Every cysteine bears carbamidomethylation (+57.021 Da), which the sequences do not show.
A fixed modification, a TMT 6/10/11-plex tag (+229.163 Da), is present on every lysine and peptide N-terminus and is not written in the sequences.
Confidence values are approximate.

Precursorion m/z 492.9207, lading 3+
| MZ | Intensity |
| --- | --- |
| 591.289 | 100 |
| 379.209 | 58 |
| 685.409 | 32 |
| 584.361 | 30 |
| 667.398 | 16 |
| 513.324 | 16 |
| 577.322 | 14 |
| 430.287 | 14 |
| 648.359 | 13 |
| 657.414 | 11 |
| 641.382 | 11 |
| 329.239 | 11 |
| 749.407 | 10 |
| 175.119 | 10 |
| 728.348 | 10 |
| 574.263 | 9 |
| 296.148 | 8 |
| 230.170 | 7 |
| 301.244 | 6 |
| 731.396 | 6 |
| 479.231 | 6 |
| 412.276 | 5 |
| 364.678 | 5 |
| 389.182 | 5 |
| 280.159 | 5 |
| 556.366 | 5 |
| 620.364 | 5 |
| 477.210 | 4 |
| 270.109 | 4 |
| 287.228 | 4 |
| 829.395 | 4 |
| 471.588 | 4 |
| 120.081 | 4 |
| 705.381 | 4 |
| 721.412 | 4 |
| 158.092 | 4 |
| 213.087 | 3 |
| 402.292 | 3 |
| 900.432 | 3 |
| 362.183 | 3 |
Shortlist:
1) VTM[Oxidation]ATHPDGFR | 99%
Modifications: oxidation on M3
Monoisotopic mass: 1475.7394 Da
Precursor mass error: +0.6 ppm
Matched intensity: 86%
Protein: Aspartate dehydrogenase domain-containing protein (Aspdh, Q9DCQ2)
Position in protein: 152-162
Protein's organism: Mus musculus
Stretches of unproven order: P7-D8, G9-F10
Fragment ions: immonium F at 120.081 | y1-NH3 at 158.092 | y1 at 175.119 | internal PD at 213.087 | tag ion at 230.170 | internal PDG at 270.109 | y5^2 at 296.148 | a1 at 301.244 | b1 at 329.239 | y3-NH3 at 362.183 | y6^2 at 364.678 | y3 at 379.209 | a2 at 402.292 | b2-H2O at 412.276 | b2 at 430.287 | p-CH4SO^3 at 471.588 | y4-NH3 at 477.210 | b3-CH4SO at 513.324 | y5-NH3 at 574.263 | b3 at 577.322 | b4-CH4SO at 584.361 | y5 at 591.289 | a4 at 620.364 | b4 at 648.359 | b5-CH4SO at 685.409 | a5 at 721.412 | y6 at 728.348 | b5-H2O at 731.396 | b5 at 749.407 | y7 at 829.395 | y8 at 900.432

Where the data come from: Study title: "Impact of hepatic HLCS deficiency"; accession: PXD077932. In terms of species, the sample is from Mus musculus. The sample: run type: fraction series; material: liver; genotype: Hlcs floxed; time: 24 h fasted; tmt mix: eGFP-injected control and iCre-injected Hlcs liver knockout; fraction: 17. Proteins were cut into peptides with trypsin. Mass spectrometer Orbitrap Fusion Lumos, fragmentation HCD.